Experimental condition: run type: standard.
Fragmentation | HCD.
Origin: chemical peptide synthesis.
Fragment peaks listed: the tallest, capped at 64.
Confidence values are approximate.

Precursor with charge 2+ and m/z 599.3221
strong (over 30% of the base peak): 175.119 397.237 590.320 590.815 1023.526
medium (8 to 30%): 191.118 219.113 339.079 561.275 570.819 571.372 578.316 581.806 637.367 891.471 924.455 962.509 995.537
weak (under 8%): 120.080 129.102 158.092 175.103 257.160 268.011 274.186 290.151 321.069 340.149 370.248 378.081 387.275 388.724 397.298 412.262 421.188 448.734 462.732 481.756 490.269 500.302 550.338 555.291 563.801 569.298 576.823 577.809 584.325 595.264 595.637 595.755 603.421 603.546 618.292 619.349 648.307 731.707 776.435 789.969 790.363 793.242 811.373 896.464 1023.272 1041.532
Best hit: AFADRSYLVR
Conf.: 99%
PTMs: none
Molecular formula: C54H84N16O15
Mass error: -0.5 ppm
Share of listed intensity explained: 76%
Observed mass: 1196.630 Da
Stretches of unproven order: none
Matched peaks: 397.24: y6 2+; 175.12: y1; 1023.53: b9; 590.82: precursor-NH3 2+; 590.32: precursor-H2O 2+; 962.51: y8-NH3; 191.12: a2; 924.46: b8; 219.11: b2; 995.54: a9; 891.47: y7-NH3; 637.37: y5; 561.28: b5; 555.29: y9-NH3 2+; 811.37: b7; 257.16: y2-NH3; 481.76: y8-NH3 2+; 120.08: imm(F); 490.27: y8 2+; 550.34: y4; 158.09: y1-NH3; 290.15: b3; 563.80: y9 2+; 776.44: y6-NH3; 274.19: y2; 387.28: y3; 388.72: y6-NH3 2+; 370.25: y3-NH3; 619.35: y5-H2O; 648.31: b6; 462.73: b8 2+; 896.46: a8